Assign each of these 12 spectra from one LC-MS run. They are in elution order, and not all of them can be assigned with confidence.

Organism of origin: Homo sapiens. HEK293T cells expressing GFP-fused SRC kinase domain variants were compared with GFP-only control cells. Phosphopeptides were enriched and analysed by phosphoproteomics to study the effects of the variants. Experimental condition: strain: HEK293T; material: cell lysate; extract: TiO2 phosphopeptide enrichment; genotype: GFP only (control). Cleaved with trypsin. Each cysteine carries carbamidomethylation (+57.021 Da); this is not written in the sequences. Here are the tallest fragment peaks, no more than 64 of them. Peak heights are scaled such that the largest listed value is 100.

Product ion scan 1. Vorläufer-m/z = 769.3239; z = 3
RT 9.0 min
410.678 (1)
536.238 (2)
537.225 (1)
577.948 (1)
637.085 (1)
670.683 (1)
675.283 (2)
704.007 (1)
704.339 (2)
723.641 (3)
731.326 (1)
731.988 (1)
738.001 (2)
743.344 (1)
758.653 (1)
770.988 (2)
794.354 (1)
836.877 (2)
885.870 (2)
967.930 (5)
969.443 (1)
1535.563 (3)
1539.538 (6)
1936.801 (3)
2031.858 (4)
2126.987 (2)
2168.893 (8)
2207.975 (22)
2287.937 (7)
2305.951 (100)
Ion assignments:
* 2031.858 = y18
* 2168.893 = y19 +H
* 885.870 = b16²⁺
* 410.678 = b8-H2O²⁺
* 836.877 = b16-H3PO4²⁺
* 1936.801 = b18-H3PO4
* 2305.951 = prec
Peptide: HHSSSSQSGSSIQRHS[+79.9663]PS[+79.9663]PR
P(correct): 15%
Other candidates: HHSSSS[+79.9663]QSGSSIQRHSPS[+79.9663]PR 5%; HHSSSS[+79.9663]QSGSSIQRHS[+79.9663]PSPR 5%; HHSSSSQS[+79.9663]GSSIQRHSPS[+79.9663]PR 5%; something unlisted 70%
The site of the modification is ambiguous.
Precursor neutral mass: 2304.950 Da

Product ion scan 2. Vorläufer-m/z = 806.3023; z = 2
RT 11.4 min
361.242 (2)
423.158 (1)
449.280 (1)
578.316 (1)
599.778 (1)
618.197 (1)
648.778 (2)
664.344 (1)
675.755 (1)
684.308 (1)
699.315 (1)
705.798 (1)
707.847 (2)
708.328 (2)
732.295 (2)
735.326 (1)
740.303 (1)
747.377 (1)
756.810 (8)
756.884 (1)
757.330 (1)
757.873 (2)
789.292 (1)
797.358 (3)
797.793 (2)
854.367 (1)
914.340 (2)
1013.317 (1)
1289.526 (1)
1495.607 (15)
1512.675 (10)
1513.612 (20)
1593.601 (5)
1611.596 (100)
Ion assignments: no assignments
Peptide: no reliable match
Precursor neutral mass: 1610.590 Da

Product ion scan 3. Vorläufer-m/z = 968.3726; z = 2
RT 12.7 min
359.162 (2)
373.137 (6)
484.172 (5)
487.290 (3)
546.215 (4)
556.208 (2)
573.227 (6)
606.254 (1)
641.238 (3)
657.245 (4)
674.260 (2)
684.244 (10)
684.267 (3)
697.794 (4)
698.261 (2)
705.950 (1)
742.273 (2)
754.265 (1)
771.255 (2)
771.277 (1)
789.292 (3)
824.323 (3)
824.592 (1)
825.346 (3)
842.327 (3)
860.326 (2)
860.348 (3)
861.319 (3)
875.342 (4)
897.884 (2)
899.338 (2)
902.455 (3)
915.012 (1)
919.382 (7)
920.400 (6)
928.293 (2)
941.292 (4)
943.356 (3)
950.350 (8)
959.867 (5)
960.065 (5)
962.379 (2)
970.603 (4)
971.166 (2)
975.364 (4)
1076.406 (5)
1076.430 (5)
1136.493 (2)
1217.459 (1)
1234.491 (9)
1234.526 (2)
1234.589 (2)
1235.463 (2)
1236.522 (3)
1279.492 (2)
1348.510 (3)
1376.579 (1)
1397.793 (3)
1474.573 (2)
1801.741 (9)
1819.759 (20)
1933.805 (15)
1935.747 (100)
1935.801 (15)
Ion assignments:
* 860.348 = y7
* 975.364 = y8 +D
* 1234.491 = y11 +SAT
* 875.342 = y16²⁺
* 373.137 = b4
* 789.292 = b8
* 860.326 = b9 +A
* 1076.406 = b11 +TD
* 742.273 = y6-NH3
* 1217.459 = y11-NH3
* 1474.573 = y13-H2O
* 697.794 = y13-H3PO4²⁺
* 684.244 = b7-H2O
* 771.277 = b8-H2O
* 842.327 = b9-H2O
* 919.382 = prec-H3PO4²⁺
* 959.867 = prec-NH3²⁺
* 1935.747 = prec
Peptide: EGGEAEESATDTTS[+79.9663]ETNK
P(correct): 45%
Other candidates: EGGEAEESATDTTSET[+79.9663]NK 15%; EGGEAEESATDTT[+79.9663]SETNK 15%; EGGEAEESATDT[+79.9663]TSETNK 10%
The site of the modification is ambiguous.
Precursor neutral mass: 1934.731 Da

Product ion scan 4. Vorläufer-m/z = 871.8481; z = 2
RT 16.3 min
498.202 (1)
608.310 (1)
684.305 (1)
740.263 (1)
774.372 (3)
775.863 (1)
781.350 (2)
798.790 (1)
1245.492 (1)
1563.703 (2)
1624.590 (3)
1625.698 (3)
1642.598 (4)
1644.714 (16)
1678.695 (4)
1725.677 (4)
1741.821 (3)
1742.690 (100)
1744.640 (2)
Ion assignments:
* 498.202 = y4
* 684.305 = y6 +SV
* 781.350 = y7 +P
* 1245.492 = b10
* 798.790 = b13²⁺ +S[+79.9663]PS
* 1742.690 = prec
Peptide: FM[+15.9949]EQSRS[+79.9663]PSVS[+79.9663]PSK
P(correct): 45%
Other candidates: FM[+15.9949]EQSRS[+79.9663]PSVSPS[+79.9663]K 20%; FM[+15.9949]EQS[+79.9663]RSPSVS[+79.9663]PSK 15%; FM[+15.9949]EQS[+79.9663]RSPSVSPS[+79.9663]K 5%
The site of the modification is ambiguous.
Precursor neutral mass: 1741.682 Da

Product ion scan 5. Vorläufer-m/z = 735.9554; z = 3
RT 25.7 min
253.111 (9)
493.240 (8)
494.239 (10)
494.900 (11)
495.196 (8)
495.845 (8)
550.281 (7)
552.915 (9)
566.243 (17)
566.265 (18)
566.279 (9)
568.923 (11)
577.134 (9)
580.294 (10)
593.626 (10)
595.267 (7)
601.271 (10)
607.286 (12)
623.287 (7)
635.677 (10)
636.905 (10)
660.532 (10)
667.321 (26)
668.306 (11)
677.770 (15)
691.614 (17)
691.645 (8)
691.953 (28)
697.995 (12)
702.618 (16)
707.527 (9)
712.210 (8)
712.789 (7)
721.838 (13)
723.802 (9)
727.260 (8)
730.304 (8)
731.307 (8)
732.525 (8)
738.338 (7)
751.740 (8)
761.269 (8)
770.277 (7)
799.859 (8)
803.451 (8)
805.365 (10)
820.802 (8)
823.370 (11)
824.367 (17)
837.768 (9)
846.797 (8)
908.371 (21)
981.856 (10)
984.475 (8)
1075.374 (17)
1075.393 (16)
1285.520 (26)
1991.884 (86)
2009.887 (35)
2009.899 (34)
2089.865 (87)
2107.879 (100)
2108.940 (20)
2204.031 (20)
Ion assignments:
* 493.240 = y4
* 607.286 = y5 +N
* 908.371 = y8 +GDE
* 1075.374 = y9 +S[+79.9663]
* 1285.520 = y11 +PL
* 770.277 = y13²⁺ +SS[+79.9663]
* 820.802 = y14²⁺ +T
* 566.265 = b5
* 667.321 = b6 +T
* 566.243 = b10²⁺
* 677.770 = y12-H3PO4²⁺
* 761.269 = y13-H2O²⁺
* 823.370 = b8-H3PO4
* 727.260 = b13-NH3²⁺
Peptide: HNSNITSS[+79.9663]PLS[+79.9663]GDENNMTK
P(correct): 85%
Other candidates: something unlisted 15%
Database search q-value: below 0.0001
Precursor neutral mass: 2204.844 Da

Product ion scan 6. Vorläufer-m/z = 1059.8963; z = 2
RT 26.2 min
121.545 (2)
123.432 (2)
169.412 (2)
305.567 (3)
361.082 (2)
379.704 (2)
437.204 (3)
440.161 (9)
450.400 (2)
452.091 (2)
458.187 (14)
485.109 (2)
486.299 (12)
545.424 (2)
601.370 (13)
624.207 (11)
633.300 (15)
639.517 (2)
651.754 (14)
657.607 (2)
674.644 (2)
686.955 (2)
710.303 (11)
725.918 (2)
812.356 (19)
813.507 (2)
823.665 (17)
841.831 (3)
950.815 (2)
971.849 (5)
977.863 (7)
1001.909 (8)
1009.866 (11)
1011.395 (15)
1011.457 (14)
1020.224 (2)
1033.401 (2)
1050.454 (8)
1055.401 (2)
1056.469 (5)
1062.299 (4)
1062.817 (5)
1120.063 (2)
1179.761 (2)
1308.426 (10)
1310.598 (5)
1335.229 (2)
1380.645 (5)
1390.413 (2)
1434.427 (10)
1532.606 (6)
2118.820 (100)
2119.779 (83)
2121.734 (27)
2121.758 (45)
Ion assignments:
* 710.303 = y5
* 1310.598 = y11
* 1308.426 = b11
Peptide: CQS[+79.9663]VSS[+79.9663]AGELETENYER
P(correct): 30%
Other candidates: CQS[+79.9663]VS[+79.9663]SAGELETENYER 10%; CQSVS[+79.9663]S[+79.9663]AGELETENYER 10%; CQS[+79.9663]VSSAGELET[+79.9663]ENYER 5%; something unlisted 45%
The site of the modification is ambiguous.
Precursor neutral mass: 2117.778 Da

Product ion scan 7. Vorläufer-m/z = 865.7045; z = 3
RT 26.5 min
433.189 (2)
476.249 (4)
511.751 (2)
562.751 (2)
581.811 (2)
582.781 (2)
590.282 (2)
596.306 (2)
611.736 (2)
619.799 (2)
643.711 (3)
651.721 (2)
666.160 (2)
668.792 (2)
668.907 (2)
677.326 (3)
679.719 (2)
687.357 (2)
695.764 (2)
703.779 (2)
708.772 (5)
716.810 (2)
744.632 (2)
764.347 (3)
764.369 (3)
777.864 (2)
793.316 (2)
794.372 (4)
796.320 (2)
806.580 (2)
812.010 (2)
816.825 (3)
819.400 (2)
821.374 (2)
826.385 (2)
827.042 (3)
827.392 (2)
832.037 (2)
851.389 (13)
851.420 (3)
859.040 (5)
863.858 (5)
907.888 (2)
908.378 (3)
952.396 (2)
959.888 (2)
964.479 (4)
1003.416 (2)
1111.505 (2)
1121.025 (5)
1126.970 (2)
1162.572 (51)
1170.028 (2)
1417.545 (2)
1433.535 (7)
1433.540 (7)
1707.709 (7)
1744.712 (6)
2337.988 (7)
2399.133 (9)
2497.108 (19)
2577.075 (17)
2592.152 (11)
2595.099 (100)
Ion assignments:
* 590.282 = y5
* 677.326 = y6 +S
* 764.347 = y7 +S
* 851.389 = y8 +S
* 964.479 = y9 +I
* 1162.572 = y11 +PT
* 2337.988 = y21
* 1433.535 = b12
* 1744.712 = b15 +PTI
* 959.888 = b17²⁺ +SS
* 1003.416 = b18²⁺ +S
* 611.736 = b11-H3PO4²⁺
* 651.721 = b11-H2O²⁺
* 716.810 = b13-H3PO4²⁺
* 863.858 = b15-H2O²⁺
* 1111.505 = b21-H3PO4²⁺
* 2595.099 = prec
Peptide: EQGT[+79.9663]ESRSST[+79.9663]PLPTISSSAENTR
P(correct): 15%
Other candidates: EQGTES[+79.9663]RSST[+79.9663]PLPTISSSAENTR 15%; EQGTESRSS[+79.9663]T[+79.9663]PLPTISSSAENTR 10%; EQGTESRS[+79.9663]ST[+79.9663]PLPTISSSAENTR 10%; something unlisted 50%
The site of the modification is ambiguous.
Precursor neutral mass: 2594.092 Da

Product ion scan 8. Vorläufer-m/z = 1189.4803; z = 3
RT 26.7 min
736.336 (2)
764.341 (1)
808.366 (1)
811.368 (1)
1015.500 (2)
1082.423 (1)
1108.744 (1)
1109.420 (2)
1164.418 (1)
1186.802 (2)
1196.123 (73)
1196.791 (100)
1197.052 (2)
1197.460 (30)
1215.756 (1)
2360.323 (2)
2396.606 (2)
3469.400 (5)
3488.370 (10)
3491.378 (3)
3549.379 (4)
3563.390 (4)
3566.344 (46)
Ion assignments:
* 811.368 = y8
* 764.341 = y15²⁺
* 1082.423 = b10
Peptide: [-17.0265]-QGGYSQSNYNSPGSGQNY[+79.9663]SGPPSSYQSSQGGYGR
P(correct): 20%
Other candidates: [-17.0265]-QGGYSQSNYNS[+79.9663]PGSGQNYSGPPSSYQSSQGGYGR 20%; [-17.0265]-QGGYSQSNYNSPGSGQNYS[+79.9663]GPPSSYQSSQGGYGR 5%; something unlisted 55%
The site of the modification is ambiguous.
Precursor neutral mass: 3565.419 Da

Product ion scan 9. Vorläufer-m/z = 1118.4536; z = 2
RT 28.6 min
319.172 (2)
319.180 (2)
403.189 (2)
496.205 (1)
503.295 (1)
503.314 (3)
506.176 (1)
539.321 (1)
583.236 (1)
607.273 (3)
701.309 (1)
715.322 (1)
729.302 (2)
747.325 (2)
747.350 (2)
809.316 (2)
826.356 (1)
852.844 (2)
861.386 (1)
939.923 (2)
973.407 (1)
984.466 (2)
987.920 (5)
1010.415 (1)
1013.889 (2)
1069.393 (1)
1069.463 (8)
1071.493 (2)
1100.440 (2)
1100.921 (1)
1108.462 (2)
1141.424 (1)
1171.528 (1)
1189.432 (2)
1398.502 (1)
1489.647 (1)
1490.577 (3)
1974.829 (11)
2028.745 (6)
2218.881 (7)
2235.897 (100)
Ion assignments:
* 319.172 = y3 +SGR
* 503.295 = y5 +AL
* 809.316 = y14²⁺
* 852.844 = y15²⁺ +S
* 1010.415 = y18²⁺ +SDL
* 747.325 = b7
* 973.407 = b9 +PE
* 1490.577 = b14
* 729.302 = b7-H2O
* 826.356 = b8-H2O
* 1069.463 = prec-H3PO4²⁺
* 2235.897 = prec
Peptide: SESDLSQPESDEEGY[+79.9663]ALSGR
P(correct): 65%
Other candidates: SESDLSQPES[+79.9663]DEEGYALSGR 25%
The site of the modification is ambiguous.
Precursor neutral mass: 2234.893 Da

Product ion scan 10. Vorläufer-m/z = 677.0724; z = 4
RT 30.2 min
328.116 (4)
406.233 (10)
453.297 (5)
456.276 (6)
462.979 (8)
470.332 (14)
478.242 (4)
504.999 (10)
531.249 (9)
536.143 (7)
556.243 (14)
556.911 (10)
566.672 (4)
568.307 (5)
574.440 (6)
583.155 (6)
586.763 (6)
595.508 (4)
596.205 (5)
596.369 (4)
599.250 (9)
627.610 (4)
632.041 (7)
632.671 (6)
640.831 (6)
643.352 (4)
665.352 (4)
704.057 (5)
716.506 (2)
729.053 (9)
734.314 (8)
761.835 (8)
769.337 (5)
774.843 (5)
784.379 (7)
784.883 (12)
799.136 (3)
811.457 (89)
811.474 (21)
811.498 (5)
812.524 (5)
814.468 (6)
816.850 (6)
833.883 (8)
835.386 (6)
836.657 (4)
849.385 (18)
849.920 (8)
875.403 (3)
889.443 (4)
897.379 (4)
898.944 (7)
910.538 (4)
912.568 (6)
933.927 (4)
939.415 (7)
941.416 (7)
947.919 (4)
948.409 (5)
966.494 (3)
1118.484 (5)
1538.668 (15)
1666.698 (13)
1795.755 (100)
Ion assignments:
* 470.332 = y4
* 811.457 = y7 +PED
* 406.233 = y7²⁺
* 910.538 = y8 +V
* 643.352 = b6
* 897.379 = b8 +SS[+79.9663]
* 769.337 = b14²⁺
* 1666.698 = b15 +E
* 556.243 = b15³⁺
* 1795.755 = b16 +E
* 599.250 = b16³⁺
* 947.919 = b17²⁺ +V
* 1118.484 = b20²⁺ +PED
* 453.297 = b4-H2O
* 784.883 = b15-H3PO4²⁺
* 849.385 = b16-H3PO4²⁺
* 939.415 = b17-NH3²⁺
* 665.352 = internal PEDPLL
Peptide: RKVSGDSS[+79.9663]HTETTAEEVPEDPLLK
P(correct): 35%
Other candidates: RKVSGDS[+79.9663]SHTETTAEEVPEDPLLK 30%; RKVSGDSSHTET[+79.9663]TAEEVPEDPLLK 10%; RKVSGDSSHT[+79.9663]ETTAEEVPEDPLLK 10%; something unlisted 15%
The site of the modification is ambiguous.
Precursor neutral mass: 2704.260 Da

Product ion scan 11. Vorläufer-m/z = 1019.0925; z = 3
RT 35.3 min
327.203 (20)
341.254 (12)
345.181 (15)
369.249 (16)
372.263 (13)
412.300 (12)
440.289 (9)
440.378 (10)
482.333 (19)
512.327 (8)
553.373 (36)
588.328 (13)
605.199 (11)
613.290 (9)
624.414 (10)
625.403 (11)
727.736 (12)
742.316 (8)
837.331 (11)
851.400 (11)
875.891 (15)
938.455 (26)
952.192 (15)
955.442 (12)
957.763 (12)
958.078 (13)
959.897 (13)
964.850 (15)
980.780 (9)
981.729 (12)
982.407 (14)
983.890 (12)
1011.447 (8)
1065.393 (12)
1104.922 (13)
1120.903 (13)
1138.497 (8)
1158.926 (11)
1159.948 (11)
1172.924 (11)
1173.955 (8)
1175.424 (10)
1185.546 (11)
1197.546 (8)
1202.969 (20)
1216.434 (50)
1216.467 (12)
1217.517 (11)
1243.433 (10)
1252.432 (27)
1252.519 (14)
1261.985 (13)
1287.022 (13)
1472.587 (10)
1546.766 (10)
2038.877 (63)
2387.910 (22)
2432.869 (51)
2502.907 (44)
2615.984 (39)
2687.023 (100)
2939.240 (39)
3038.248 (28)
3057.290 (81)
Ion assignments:
* 372.263 = y3 +KPK
* 837.331 = y13²⁺
* 1172.924 = y19²⁺
* 1216.434 = y20²⁺ +S
* 2502.907 = y21 +A
* 2615.984 = y22 +L
* 2687.023 = y23 +A
* 369.249 = b4
* 440.289 = b5 +A
* 553.373 = b6 +L
* 624.414 = b7 +A
* 1120.903 = y18-NH3²⁺
* 1202.969 = y21-H3PO4²⁺
* 1243.433 = y21-NH3²⁺
* 341.254 = a4
* 327.203 = internal AALA
* 345.181 = internal SEK
Peptide: LAALALASSENSSS[+79.9663]T[+79.9663]PEECEEMSEKPK
P(correct): 25%
Other candidates: LAALALASSENS[+79.9663]SST[+79.9663]PEECEEMSEKPK 20%; LAALALASSENSS[+79.9663]ST[+79.9663]PEECEEMSEKPK 15%; LAALALASS[+79.9663]ENSSST[+79.9663]PEECEEMSEKPK 15%; something unlisted 25%
The site of the modification is ambiguous.
Precursor neutral mass: 3054.256 Da

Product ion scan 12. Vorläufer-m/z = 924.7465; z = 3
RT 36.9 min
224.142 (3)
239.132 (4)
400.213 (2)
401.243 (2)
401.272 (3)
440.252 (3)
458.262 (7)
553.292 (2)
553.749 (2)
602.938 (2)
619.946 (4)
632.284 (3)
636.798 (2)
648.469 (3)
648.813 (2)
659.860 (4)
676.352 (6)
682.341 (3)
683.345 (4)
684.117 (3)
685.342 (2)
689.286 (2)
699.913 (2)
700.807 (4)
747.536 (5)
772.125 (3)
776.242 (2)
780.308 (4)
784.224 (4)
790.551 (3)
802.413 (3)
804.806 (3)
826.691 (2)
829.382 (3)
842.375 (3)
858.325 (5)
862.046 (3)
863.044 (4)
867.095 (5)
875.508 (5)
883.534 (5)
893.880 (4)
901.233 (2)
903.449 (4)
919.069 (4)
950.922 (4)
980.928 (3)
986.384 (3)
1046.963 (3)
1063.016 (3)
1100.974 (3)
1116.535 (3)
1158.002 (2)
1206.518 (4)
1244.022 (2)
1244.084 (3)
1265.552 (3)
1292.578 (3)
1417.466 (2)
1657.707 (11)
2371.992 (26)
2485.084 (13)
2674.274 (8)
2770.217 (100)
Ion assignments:
* 553.292 = y5
* 1657.707 = y15
* 893.880 = y16²⁺ +E
* 1100.974 = y20²⁺
* 1158.002 = y22²⁺ +GG
* 2371.992 = y23 +G
* 2485.084 = y24 +L
* 1292.578 = y25²⁺ +V
* 401.243 = b4
* 458.262 = b5 +G
* 440.252 = b5-H2O
* 683.345 = b8-H2O
* 919.069 = prec-NH3³⁺
Peptide: TSVLGGGEDGIEPVS[+79.9663]PPEGMTEPGHSR
P(correct): 70%
Other candidates: TSVLGGGEDGIEPVSPPEGMT[+79.9663]EPGHSR 15%
The site of the modification is ambiguous.
Precursor neutral mass: 2771.218 Da